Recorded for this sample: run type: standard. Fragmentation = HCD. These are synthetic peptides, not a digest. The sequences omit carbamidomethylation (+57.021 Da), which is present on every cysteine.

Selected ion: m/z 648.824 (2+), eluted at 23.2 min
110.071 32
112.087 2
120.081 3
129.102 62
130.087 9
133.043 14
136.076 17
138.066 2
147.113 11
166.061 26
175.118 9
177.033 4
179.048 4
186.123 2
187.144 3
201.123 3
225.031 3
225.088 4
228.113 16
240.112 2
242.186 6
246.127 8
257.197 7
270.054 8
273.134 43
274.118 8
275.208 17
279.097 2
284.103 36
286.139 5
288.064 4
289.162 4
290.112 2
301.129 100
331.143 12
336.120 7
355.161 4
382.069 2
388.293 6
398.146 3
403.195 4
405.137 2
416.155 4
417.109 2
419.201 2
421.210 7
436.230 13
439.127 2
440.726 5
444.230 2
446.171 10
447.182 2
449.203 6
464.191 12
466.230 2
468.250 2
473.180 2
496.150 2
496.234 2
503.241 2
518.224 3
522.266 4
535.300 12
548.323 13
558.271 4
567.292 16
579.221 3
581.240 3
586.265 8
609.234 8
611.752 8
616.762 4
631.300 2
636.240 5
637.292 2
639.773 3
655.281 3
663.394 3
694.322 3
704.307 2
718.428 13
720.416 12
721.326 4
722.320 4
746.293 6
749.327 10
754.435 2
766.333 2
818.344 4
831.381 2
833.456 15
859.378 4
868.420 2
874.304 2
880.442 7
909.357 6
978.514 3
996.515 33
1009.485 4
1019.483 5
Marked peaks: 147.113: y1; 275.208: y2; 388.293: y3; 548.323: y4; 718.428: y6; 833.456: y7; 996.515: y8; 567.292: y9^2+; 301.129: b2; 464.191: b3; 579.221: b4; 636.240: b5; 749.327: b6; 909.357: b7; 129.102: y1-H2O; 130.087: y1-NH3; 257.197: y2-H2O; 978.514: y8-H2O; 273.134: a2; 721.326: a6; 242.186: internal-IK; 279.097: internal-YD; 286.139: internal-DGI; 331.143: internal-GIC; 336.120: internal-YDG; 416.155: internal-HYD; 444.230: internal-GICI; 446.171: internal-DGIC; 449.203: internal-YDGI; 473.180: internal-HYDG; 110.071: H immonium; 133.043: C(cam) immonium; 136.076: Y immonium
What it could be:
* YHYDGICIKK, probability 99%
Explained intensity: 60%